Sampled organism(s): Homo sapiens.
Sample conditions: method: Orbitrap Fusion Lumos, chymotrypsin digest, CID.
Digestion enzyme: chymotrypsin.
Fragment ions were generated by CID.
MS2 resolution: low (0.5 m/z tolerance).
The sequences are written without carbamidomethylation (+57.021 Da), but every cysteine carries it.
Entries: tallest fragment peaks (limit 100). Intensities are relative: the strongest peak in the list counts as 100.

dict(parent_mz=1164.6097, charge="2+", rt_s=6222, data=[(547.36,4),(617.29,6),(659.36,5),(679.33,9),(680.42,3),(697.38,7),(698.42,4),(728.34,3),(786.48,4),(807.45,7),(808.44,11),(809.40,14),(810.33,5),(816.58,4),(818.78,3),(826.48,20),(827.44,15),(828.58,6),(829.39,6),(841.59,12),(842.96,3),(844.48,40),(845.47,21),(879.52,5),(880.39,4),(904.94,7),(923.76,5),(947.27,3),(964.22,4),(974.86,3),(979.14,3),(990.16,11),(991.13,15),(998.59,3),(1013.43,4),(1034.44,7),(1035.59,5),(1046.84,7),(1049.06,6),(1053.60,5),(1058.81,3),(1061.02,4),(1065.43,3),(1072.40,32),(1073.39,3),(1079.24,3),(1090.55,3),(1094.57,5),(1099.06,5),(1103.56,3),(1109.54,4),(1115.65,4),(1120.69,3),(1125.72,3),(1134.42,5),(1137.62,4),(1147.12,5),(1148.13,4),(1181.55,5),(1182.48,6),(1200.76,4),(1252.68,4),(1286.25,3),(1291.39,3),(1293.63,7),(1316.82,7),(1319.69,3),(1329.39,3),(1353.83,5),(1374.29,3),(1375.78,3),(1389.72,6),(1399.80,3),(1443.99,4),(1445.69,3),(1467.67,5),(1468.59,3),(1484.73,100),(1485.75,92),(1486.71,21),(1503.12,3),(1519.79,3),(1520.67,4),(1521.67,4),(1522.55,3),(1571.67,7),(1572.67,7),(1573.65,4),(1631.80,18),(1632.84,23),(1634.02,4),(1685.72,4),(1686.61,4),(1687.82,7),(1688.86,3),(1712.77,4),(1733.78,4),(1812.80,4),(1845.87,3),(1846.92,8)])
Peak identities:
ion	m/z
y6+	617.29
y14+	1484.73
y15+ +F	1631.80
y17+ +TL	1845.87
y20++ +PTV	1072.40
b7+	697.38
b8+ +F	844.48
b11+ +PPS	1125.72
y7-NH3+	728.34
y8-NH3+	841.59
b7-H2O+	679.33
b8-H2O+	826.48
b7+ 13C	698.42
b8+ 13C	845.47
y14+ 13C	1485.75
Possible peptides:
1) ANPTVTLFPPSSEELQANKATL (prob. 90%)
Monoisotopic mass: 2327.2009 Da; Explained intensity: 45%; Cleavage: one end was not made by the enzyme; Order taken from the database: A1-N2, P3-V5, T6-L7, P9-S11, S12-Q16, A17-L22